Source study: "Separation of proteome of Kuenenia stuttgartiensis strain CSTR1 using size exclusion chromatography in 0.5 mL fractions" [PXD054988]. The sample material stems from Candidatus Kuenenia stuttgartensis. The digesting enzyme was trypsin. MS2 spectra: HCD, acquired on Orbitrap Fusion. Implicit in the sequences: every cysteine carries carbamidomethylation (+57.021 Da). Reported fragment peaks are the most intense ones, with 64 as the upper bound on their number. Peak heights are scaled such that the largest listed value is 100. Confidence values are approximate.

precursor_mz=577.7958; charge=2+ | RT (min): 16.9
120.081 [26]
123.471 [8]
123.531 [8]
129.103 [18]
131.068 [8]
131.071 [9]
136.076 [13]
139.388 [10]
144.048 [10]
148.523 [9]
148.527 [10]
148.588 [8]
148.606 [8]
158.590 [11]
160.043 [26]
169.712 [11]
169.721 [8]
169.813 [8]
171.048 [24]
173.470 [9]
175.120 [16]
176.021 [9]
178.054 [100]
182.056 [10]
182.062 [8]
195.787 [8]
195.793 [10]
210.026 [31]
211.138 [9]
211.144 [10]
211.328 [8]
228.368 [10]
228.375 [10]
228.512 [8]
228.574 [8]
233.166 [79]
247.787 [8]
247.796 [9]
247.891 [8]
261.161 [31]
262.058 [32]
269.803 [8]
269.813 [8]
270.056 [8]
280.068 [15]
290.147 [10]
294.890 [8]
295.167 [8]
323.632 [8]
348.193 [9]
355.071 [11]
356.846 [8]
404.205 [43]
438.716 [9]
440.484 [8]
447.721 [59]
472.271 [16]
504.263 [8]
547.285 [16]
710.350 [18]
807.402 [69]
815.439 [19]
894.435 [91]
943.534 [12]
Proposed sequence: FISPYKEDR
Assignment confidence: 99%
Cleavages seen: 7 of 8 | Precursor neutral mass: 1153.577 Da
Peaks accounted for: [(120.081, "imm(F)"), (136.076, "imm(Y)"), (175.120, "y1"), (233.166, "a2"), (261.161, "b2"), (290.147, "y2"), (348.193, "b3"), (404.205, "y6²⁺"), (438.716, "y7-H2O²⁺"), (447.721, "y7²⁺"), (504.263, "y8²⁺"), (547.285, "y4"), (710.350, "y5"), (807.402, "y6"), (894.435, "y7")]